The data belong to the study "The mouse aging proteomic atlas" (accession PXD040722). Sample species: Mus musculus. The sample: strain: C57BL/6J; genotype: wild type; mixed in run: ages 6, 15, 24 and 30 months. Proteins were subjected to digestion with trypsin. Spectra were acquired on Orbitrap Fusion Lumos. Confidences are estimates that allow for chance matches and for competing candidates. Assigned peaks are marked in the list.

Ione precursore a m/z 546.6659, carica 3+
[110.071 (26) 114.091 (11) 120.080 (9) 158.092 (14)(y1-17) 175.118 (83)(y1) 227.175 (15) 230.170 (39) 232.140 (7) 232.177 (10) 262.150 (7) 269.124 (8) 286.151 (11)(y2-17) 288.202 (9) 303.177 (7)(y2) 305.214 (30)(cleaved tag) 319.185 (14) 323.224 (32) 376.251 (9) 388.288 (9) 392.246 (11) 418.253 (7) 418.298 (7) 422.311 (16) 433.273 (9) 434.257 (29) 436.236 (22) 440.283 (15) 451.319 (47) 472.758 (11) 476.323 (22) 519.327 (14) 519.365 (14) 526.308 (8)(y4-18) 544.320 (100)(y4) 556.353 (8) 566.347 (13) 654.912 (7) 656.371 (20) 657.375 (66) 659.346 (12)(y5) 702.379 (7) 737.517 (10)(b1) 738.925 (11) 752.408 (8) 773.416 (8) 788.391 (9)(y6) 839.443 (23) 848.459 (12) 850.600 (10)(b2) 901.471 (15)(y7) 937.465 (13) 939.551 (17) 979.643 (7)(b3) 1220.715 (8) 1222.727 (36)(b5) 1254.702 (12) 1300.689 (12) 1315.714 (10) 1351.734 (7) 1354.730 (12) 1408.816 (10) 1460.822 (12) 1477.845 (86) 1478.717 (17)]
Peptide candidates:
* [TMTpro]-K[TMTpro]LEDQLQR (confident, 99%)
Calculated mass: 1636.9757 Da; Precursor error: +0.1 ppm; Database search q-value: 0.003; Protein match: Motile sperm domain-containing protein 2 (Mospd2, Q9CWP6); Species: Mus musculus; Precursor neutral mass: 1636.976 Da